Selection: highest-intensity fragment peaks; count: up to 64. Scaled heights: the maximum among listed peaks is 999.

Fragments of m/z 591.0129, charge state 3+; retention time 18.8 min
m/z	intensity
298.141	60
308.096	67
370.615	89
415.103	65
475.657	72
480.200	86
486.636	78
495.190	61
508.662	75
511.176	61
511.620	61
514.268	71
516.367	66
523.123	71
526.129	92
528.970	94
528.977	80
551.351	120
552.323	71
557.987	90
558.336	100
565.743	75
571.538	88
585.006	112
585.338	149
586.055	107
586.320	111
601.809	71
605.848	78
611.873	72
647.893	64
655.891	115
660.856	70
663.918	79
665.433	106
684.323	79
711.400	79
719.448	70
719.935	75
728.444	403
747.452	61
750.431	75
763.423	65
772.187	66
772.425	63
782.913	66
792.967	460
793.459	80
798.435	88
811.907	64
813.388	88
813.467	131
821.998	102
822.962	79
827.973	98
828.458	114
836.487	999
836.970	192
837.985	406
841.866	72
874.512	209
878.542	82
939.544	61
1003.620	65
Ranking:
* VSEEPKVKEMVRVLK | probable
Mods: none
Calculated mass: 1770.0073 Da
Error: +5.4 ppm
Bonds covered: 6 of 14
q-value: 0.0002
Protein match: Large ribosomal subunit protein uL10m (Mrpl10, Q3TBW2)
Position in protein: 155-169
Species: Mus musculus
Measured neutral mass: 1770.017 Da
Residues whose order the peaks leave open: P5-K6, V7-K8, E9-K15
Peaks accounted for:
ion	m/z
y(14)++	836.487
y(13)++	792.967
y(12)++	728.444
y(7)+	874.512
precursor-NH3+++	585.338
y(9)++	551.351
precursor-H2O+++	585.006
y(14)-NH3++	827.973
y(13)+++	528.977
y(11)++	663.918
y(12)-NH3++	719.935
y(12)-H2O++	719.448
b(3)-H2O+	298.141

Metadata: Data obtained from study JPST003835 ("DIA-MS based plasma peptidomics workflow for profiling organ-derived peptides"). Sample: Mus musculus. Conditions of this sample: material: liver; extract: endogenous peptide extract. The analysis was done without digesting the sample with a protease. Mass spectrometer: timsTOF HT.